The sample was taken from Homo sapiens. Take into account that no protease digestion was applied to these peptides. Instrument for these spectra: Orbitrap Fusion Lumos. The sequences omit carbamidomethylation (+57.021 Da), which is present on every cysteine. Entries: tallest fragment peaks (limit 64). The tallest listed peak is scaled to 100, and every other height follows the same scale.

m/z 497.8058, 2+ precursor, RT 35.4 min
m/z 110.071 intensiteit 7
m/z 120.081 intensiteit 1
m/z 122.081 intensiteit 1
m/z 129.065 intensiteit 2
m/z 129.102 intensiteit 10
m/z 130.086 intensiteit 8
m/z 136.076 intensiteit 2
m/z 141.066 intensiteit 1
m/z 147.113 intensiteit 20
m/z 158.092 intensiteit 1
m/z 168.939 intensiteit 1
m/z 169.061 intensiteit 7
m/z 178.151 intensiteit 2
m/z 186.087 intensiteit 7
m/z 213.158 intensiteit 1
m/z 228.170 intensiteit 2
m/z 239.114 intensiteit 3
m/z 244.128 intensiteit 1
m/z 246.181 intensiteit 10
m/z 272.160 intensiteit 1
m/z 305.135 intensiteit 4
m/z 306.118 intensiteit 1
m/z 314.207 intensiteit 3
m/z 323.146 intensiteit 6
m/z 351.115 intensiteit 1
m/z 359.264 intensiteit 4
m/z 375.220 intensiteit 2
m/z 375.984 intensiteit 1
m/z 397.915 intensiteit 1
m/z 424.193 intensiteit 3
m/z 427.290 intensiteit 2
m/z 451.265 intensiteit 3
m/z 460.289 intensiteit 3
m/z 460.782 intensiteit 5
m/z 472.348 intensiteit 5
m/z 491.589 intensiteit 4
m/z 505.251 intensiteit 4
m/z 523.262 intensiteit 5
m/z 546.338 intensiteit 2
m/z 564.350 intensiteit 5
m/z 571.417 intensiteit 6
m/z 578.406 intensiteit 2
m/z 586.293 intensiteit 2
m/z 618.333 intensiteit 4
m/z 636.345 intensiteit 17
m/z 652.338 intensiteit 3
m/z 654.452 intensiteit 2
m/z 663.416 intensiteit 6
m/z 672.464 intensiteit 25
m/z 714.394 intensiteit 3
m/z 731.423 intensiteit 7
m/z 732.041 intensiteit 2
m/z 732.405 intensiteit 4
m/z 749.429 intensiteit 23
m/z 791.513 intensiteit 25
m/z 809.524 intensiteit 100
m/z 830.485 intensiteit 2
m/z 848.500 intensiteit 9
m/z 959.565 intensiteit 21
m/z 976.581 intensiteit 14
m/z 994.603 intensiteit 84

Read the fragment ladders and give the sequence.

With m/z 497.8058 and charge 2+, the precursor has a neutral mass of 993.597 Da.

y series, C-terminal end first, starting from the mass of water plus a proton (19.018):
y1 147.113: +128.095 = K
y2 246.181: +99.068 = V
y3 359.264: +113.083 = L/I
y4 472.348: +113.084 = L/I
y5 571.417: +99.069 = V
y6 672.464: +101.047 = T
y7 809.524: +137.060 = H
From the last y ion up to MH+: 185.08 = a gap that may be A + N, or G + Q (this step gives no order)

b fragments, read from the N-terminus, starting with one proton (1.007):
b2 186.087: +185.080 = a gap that may be A + N, or G + Q (this step gives no order)
b3 323.146: +137.059 = H
b4 424.193: +101.047 = T
b5 523.262: +99.069 = V
b6 636.345: +113.083 = L/I
b7 749.429: +113.084 = L/I
b8 848.500: +99.071 = V
Subtract the last b ion from the whole peptide (MH+, less water): 128.09 = K

Sequence with mass gaps: (185.080 Da)HTVLLVK. Any L could be I.

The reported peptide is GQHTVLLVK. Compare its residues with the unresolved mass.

Gap 185.080 -> GQ (185.080)
The peptide's calculated mass is 993.597 Da.

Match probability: 99%
Ion assignments: y_1 at 147.113, y_2 at 246.181, y_3 at 359.264, y_4 at 472.348, y_5 at 571.417, y_6 at 672.464, y_7 at 809.524, b_2 at 186.087, b_3 at 323.146, b_4 at 424.193, b_5 at 523.262, b_6 at 636.345, b_7 at 749.429, b_7++ at 375.220, b_8 at 848.500, y_1-H2O at 129.102, y_1-NH3 at 130.086, y_2-H2O at 228.170, y_6-H2O at 654.452, y_7-H2O at 791.513, y_8-H2O++ at 460.289, y_8-NH3++ at 460.782, b_2-NH3 at 169.061, b_3-H2O at 305.135, b_3-NH3 at 306.118, b_5-H2O at 505.251, b_6-H2O at 618.333, b_7-H2O at 731.423, b_7-NH3 at 732.405, b_8-H2O at 830.485, a_2 at 158.092, precursor at 994.603, internal VL at 213.158, internal HT at 239.114, internal TVL at 314.207, internal TVLL at 427.290, internal HTVL at 451.265, immonium H at 110.071